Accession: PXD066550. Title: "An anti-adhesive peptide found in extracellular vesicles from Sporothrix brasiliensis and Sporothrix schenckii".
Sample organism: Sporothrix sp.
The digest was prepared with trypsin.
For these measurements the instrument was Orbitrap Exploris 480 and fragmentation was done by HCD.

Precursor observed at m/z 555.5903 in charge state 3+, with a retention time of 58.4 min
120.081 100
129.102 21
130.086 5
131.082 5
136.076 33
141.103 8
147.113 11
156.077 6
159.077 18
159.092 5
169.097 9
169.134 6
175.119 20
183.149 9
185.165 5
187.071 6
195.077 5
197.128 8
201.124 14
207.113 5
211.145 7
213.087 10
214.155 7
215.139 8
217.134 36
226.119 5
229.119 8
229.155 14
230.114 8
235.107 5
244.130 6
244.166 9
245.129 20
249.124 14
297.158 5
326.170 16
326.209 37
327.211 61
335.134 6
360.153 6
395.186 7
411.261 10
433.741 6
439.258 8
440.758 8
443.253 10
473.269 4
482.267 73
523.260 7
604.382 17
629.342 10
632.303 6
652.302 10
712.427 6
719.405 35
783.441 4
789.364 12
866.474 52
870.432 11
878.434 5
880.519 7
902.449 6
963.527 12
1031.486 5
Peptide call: FEDLEELHEYQGR - high, 99%
Calculated mass: 1663.7478 Da
Error: +0.8 ppm
Intensity explained: 23%
Bonds covered: 6 of 12
From protein: NineTeen Complex (NTC) component (CLF1, A0ABP0D7V2)
Order not shown by the fragments: F1-E5, Y10-G12
Labelled peaks: imm(F) (120.08) | imm(Y) (136.08) | y1+ (175.12) | a2+ (249.12) | y6++ (395.19) | y4+ (523.26) | y5+ (652.30) | y6+ (789.36) | y7+ (902.45) | y8+ (1031.49)